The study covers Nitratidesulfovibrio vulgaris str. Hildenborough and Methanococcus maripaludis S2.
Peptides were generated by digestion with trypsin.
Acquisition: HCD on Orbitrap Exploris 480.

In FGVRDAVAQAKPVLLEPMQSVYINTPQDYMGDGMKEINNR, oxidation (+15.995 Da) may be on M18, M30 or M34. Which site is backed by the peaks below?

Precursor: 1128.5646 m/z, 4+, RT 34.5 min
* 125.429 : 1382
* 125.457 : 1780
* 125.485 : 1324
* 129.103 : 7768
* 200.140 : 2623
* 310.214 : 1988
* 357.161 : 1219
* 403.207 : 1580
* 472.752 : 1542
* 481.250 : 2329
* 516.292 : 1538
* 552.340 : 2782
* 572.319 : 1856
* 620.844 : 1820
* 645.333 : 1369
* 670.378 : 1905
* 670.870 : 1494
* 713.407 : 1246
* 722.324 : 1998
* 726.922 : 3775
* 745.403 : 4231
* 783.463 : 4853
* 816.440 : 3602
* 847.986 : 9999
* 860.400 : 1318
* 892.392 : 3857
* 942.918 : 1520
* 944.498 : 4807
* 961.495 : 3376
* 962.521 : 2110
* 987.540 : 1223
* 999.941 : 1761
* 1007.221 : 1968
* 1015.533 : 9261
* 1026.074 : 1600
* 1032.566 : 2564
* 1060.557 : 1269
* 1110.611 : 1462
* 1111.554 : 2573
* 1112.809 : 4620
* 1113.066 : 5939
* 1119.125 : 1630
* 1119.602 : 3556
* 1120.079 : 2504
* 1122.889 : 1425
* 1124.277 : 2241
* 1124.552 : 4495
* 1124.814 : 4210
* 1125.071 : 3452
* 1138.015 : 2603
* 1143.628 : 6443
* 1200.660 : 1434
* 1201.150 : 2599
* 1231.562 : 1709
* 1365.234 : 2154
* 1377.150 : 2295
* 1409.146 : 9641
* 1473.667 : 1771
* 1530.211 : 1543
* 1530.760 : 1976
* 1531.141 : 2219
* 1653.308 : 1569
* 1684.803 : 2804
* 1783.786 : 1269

The site is M30, and the peptide is written FGVRDAVAQAKPVLLEPMQSVYINTPQDYM[Oxidation]GDGMKEINNR. Checked against y8++ at 481.250 and y8 at 961.495: M30 fits, no fit for M34. y12++ at 722.324, y15++ at 892.392 and y19++ at 1138.015 can be explained by M30 but not by M18.

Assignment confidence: secure, 98%
Peak annotations:
| m/z | ion |
|---|---|
| 200.140 | int. AK |
| 310.214 | int. PVL |
| 357.161 | int. PMQ |
| 403.207 | y3 |
| 472.752 | b9++ |
| 481.250 | y8++ |
| 516.292 | y4 |
| 552.340 | int. PVLLE |
| 572.319 | b11++ |
| 620.844 | b12++ |
| 645.333 | y5 |
| 670.378 | b13++ |
| 722.324 | y12++ |
| 726.922 | b14++ |
| 745.403 | b7 |
| 783.463 | b15++ |
| 816.440 | b8 |
| 847.986 | b16++ |
| 860.400 | y15-CH4SO++ |
| 892.392 | y15++ |
| 942.918 | y16++ |
| 944.498 | b9 |
| 961.495 | y8 |
| 987.540 | a10 |
| 999.941 | y17++ |
| 1015.533 | b10 |
| 1026.074 | b19++ |
| 1110.611 | b21-NH3++ |
| 1119.125 | b21++ |
| 1138.015 | y19++ |
| 1143.628 | b11 |
| 1200.660 | b22++ |
| 1377.150 | y24-CH4SO++ |
| 1409.146 | y24++ |
| 1473.667 | y25++ |
| 1530.211 | y26++ |
| 1684.803 | y29++ |
| 1783.786 | y15 |